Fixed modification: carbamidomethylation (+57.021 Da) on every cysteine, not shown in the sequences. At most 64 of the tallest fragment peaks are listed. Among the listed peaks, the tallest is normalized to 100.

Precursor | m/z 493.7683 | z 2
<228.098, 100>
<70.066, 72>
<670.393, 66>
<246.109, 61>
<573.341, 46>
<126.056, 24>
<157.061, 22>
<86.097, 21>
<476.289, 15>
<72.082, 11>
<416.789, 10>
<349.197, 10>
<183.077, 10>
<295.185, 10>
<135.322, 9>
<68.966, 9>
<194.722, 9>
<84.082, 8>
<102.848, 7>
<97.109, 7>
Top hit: SSAAPPPPPR[+10.0083] 0.90
Matched intensity: 72%
Peak identities:
<228.098, 100> "b3-H2O+"
<70.066, 72> "Imm-P"
<670.393, 66> "y6+"
<246.109, 61> "b3+"
<573.341, 46> "y5+"
<126.056, 24> "?"
<157.061, 22> "b2-H2O+"
<86.097, 21> "?"
<476.289, 15> "y4+"
<72.082, 11> "?"
<416.789, 10> "?"
<349.197, 10> "?"
<183.077, 10> "?"
<295.185, 10> "?"
<135.322, 9> "?"
<68.966, 9> "?"
<194.722, 9> "?"
<84.082, 8> "?"
<102.848, 7> "?"
<97.109, 7> "?"

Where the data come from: Protease: trypsin. Analysis was carried out on Q Exactive Plus. Multiply charged fragments may be listed at their singly charged m/z, since the data were charge-deconvoluted.